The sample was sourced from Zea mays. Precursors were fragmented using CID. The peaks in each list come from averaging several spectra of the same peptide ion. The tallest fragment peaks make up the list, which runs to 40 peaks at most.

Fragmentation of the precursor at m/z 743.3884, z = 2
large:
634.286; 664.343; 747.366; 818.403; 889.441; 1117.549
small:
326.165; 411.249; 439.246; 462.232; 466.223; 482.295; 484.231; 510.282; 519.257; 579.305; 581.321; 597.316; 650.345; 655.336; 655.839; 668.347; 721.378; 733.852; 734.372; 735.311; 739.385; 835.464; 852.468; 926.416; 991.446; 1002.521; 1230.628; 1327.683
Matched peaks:
462.232  y3+ +TWR
519.257  y4+ +G
634.286  y5+ +D
747.366  y6+ +L
818.403  y7+ +A
889.441  y8+ +A
1002.521  y9+ +L
1117.549  y10+ +D
1230.628  y11+ +I
1327.683  y12+ +P
664.343  y12++
484.231  b5+
597.316  b6+ +L
668.347  b7+ +A
739.385  b8+ +A
852.468  b9+ +L
655.336  y12-H2O++
655.839  y12-NH3++
466.223  b5-H2O+
579.305  b6-H2O+
650.345  b7-H2O+
721.378  b8-H2O+
734.372  precursor-H2O++
326.165  internal-PID
439.246  internal-PIDL
510.282  internal-PIDLA
581.321  internal-PIDLAA
Peptide candidates:
1. GTPIDLAALDGTWR (high, 99%)
Modifications: none | Molecular formula: C66H104N18O21 | Calculated mass: 1484.7623 Da | Share of listed intensity explained: 93% | Order not shown by the fragments: G1-T2, T12-R14